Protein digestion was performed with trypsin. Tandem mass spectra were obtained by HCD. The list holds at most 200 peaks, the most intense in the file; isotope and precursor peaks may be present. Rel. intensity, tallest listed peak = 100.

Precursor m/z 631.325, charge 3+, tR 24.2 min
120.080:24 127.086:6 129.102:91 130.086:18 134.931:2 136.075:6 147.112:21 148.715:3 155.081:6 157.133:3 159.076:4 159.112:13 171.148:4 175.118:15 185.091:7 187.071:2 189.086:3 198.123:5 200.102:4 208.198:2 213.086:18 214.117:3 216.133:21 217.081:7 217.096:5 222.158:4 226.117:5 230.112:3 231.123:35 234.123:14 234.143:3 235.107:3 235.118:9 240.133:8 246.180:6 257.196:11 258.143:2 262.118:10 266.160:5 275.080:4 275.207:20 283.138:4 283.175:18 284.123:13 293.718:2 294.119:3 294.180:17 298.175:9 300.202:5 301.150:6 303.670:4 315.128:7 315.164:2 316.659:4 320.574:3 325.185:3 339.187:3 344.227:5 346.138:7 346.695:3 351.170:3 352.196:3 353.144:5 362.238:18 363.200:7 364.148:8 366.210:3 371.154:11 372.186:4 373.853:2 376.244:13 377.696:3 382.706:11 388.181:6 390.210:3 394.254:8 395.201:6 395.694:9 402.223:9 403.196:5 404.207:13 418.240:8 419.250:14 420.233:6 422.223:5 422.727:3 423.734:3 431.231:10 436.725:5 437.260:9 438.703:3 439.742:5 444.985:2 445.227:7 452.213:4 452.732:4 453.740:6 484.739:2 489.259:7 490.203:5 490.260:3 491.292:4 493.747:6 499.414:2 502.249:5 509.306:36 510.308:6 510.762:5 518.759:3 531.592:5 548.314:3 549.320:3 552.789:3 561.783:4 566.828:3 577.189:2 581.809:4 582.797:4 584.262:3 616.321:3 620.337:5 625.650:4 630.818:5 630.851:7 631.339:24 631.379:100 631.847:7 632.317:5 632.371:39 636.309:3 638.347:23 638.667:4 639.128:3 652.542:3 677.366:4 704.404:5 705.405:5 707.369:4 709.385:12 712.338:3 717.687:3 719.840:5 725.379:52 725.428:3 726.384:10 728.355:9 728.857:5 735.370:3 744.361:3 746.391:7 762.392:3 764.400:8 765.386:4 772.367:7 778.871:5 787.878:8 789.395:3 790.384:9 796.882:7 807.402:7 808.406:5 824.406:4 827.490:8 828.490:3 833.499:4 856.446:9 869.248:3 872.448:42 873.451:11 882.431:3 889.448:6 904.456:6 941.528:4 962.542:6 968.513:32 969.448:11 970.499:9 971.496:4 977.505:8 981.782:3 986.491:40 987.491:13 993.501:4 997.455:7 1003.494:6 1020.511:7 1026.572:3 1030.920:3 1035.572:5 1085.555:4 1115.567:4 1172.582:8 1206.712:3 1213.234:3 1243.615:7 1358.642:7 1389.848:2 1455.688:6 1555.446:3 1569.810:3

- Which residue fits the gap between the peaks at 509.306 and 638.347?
  The gap amounts to 129.041; the matching residue is glutamate (E) at residue mass 129.043.

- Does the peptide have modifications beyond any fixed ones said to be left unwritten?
  Yes, list carbamylation on the N-terminus.

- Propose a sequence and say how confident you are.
  [Carbamyl]-KKHPDASVNFSEFSKK - almost certain, 99%

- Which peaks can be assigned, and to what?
  120.080 F immonium; 129.102 y1-H2O; 130.086 y1-NH3; 147.112 y1; 159.076 int AS; 185.091 int PD-CO; 187.071 int DA; 189.086 int SE-CO; 198.123 int SK-H2O; 213.086 int PD; 214.117 int VN; 216.133 int SK; 217.081 int SE; 217.096 int FS-H2O; 234.123 int NF-CO; 235.107 int FS; 235.118 int HP; 240.133 int ASV-H2O; 257.196 y2-H2O; 258.143 int ASV; 262.118 int NF; 266.160 int KH; 275.207 y2; 283.138 int SVN-H2O; 283.175 b2-NH3; 284.123 int PDA; 300.202 b2; 301.150 int SVN; 316.659 b5-NH3(2+); 344.227 y3-H2O; 346.138 int FSE-H2O; 362.238 y3; 363.200 int FSK; 364.148 int FSE; 371.154 int PDAS; 372.186 int ASVN; 395.201 b7-H2O(2+); 395.694 b7-NH3(2+); 404.207 b7(2+); 419.250 b3-H2O; 420.233 b3-NH3; 436.725 y7(2+); 437.260 b3; 445.227 b8-NH3(2+); 453.740 b8(2+); 484.739 y8-H2O(2+); 491.292 y4-H2O; 493.747 y8(2+); 502.249 b9-NH3(2+); 509.306 y4; 510.308 y4 isotope; 510.762 b9(2+); 531.592 y14(3+); 584.262 int PDASVN; 620.337 y5-H2O; 625.650 prec-NH3(3+); 638.347 y5; 707.369 y6-H2O; 719.840 y13-NH3(2+); 725.379 y6; 726.384 y6 isotope; 728.355 y13(2+); 728.857 y13(2+) isotope; 787.878 y14-H2O(2+); 789.395 b7-H2O; 790.384 b7-NH3; 796.882 y14(2+); 807.402 b7; 808.406 b7 isotope; 872.448 y7; 873.451 y7 isotope; 889.448 b8-NH3; 986.491 y8; 987.491 y8 isotope; 1003.494 b9-NH3; 1020.511 b9; 1085.555 y9; 1172.582 y10; 1243.615 y11; 1358.642 y12; 1455.688 y13